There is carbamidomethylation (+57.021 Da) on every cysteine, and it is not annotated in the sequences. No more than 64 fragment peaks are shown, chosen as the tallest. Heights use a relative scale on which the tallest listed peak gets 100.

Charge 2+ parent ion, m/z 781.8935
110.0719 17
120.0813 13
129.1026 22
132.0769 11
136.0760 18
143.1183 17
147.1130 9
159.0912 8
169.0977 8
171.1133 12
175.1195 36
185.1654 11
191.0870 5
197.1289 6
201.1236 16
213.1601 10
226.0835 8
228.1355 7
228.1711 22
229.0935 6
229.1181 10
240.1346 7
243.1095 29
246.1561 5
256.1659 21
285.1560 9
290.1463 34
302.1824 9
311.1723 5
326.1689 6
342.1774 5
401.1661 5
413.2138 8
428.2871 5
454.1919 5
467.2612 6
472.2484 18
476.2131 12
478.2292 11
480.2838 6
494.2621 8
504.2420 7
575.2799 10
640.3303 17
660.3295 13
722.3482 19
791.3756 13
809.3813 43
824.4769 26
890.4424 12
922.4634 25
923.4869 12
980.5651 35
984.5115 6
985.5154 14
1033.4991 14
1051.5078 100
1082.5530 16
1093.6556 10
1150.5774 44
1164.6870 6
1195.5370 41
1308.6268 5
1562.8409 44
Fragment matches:
* 175.1195 = y1
* 290.1463 = y2
* 476.2131 = y4
* 575.2799 = y5
* 722.3482 = y6
* 809.3813 = y7
* 922.4634 = y8
* 1051.5078 = y9
* 1150.5774 = y10
* 171.1133 = b2
* 285.1560 = b3
* 413.2138 = b4
* 791.3756 = y7-H2O
* 1033.4991 = y9-H2O
* 143.1183 = a2
* 201.1236 = int(LS)
* 228.1355 = int(LN)
* 229.1181 = int(VE)
* 243.1095 = int(NQ)
* 342.1774 = int(NQV)
* 401.1661 = int(VADD)
* 120.0813 = Imm-F
Interpretation: GLNQVELSFVADDR
Confidence in the match: 99%
PTMs: none
Calculated mass: 1561.7736 Da
Precursor error: -0.8 ppm
Explained intensity: 47%
Bond coverage: 11 of 13
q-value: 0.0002
Organism: Streptomyces rimosus
Precursor neutral mass: 1561.772 Da
Residues whose order the peaks leave open: G1-L2, A11-D12

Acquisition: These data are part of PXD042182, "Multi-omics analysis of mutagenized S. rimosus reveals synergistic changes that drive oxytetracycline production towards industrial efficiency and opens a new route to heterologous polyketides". The sample derives from Streptomyces rimosus subsp. rimosus. Conditions of this sample: material: cells. Digestion protease: trypsin. Acquisition instrument: Q Exactive HF. Multiply charged fragments may be listed at their singly charged m/z, since the data were charge-deconvoluted.